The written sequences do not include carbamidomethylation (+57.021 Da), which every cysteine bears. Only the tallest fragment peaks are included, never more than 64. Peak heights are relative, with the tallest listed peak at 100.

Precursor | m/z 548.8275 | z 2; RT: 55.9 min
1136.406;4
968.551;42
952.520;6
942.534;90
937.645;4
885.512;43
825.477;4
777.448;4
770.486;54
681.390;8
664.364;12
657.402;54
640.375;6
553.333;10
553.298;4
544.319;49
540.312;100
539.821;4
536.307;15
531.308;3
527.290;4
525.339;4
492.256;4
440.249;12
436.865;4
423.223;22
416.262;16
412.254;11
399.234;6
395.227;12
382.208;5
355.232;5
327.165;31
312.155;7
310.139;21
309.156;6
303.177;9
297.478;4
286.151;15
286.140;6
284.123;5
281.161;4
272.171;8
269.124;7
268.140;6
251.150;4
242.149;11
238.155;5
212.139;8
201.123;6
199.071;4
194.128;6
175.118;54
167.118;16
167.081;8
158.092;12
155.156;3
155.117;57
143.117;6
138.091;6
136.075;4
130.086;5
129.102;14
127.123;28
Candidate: [Delta:H(2)C(2)]-KGDIIQLQR
Probability: 0.90
Other possibilities: none
Modifications: an acetaldehyde adduct on the N-terminus | Mass error: +0.4 ppm | Explained intensity: 79% | Bond coverage: 8 of 8 | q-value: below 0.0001 | From protein: Bifunctional glutamate/proline--tRNA ligase (EPRS1, P07814) | Species: Homo sapiens | Neutral mass: 1095.640 Da | Residues the ladder does not order: none
Matched peaks:
| m/z | ion |
|---|---|
| 175.118 | y1 +R |
| 303.177 | y2 +Q |
| 416.262 | y3 +L |
| 544.319 | y4 +Q |
| 657.402 | y5 +I |
| 770.486 | y6 +I |
| 885.512 | y7 +D |
| 942.534 | y8 +G |
| 155.117 | b1 +[Delta:H(2)C(2)]-K |
| 212.139 | b2 +G |
| 327.165 | b3 +D |
| 440.249 | b4 +I |
| 553.333 | b5 +I |
| 681.390 | b6 +Q |
| 158.092 | y1-17 |
| 286.151 | y2-17 |
| 399.234 | y3-17 |
| 527.290 | y4-17 |
| 640.375 | y5-17 |
| 194.128 | b2-18 |
| 309.156 | b3-18 |
| 310.139 | b3-17 |
| 423.223 | b4-17 |
| 536.307 | b5-17 |
| 664.364 | b6-17 |
| 777.448 | b7-17 |
| 127.123 | a1 |
| 412.254 | a4 |
| 525.339 | a5 |
| 539.821 | prec-18^2 |
| 540.312 | prec-17^2 |
| 242.149 | internal IQ |
| 286.140 | internal GDI |
| 355.232 | internal IIQ |

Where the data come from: Source organism: Homo sapiens. The sample: strain: OCI-AML5; material: cells. The protease here was trypsin. Spectra were acquired by HCD fragmentation; the instrument was Q Exactive HF.